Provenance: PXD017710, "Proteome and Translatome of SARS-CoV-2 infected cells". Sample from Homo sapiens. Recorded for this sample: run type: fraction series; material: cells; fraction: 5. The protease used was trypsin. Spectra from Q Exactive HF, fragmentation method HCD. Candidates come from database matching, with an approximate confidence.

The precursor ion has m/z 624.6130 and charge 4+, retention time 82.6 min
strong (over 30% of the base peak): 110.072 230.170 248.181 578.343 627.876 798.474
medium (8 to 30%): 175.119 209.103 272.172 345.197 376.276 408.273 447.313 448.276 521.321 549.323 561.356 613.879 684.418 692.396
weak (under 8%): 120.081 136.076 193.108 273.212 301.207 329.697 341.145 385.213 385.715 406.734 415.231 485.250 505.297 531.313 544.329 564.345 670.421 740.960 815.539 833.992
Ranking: {"[TMT6plex]-DLK[TMT6plex]PENVLLDAHMNAK[TMT6plex]": 0.99}
Theoretical neutral mass: 2494.4186 Da; Share of listed intensity explained: 69%; Cleavages seen: 13 of 15; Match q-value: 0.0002; Observed mass: 2494.423 Da
Assignments: 110.072 -> immonium H | 209.103 -> internal AH | 230.170 -> intact tag | 341.145 -> internal PEN | 345.197 -> b(1) | 376.276 -> y(1) | 408.273 -> b(3)²⁺ | 415.231 -> y(5)²⁺ | 447.313 -> y(2) | 521.321 -> b(5)²⁺ | 544.329 -> y(3)-NH3 | 561.356 -> y(3) | 578.343 -> b(6)²⁺ | 627.876 -> b(7)²⁺ | 684.418 -> b(8)²⁺ | 692.396 -> y(4) | 740.960 -> b(9)²⁺ | 798.474 -> b(10)²⁺ | 815.539 -> b(3) | 833.992 -> b(11)²⁺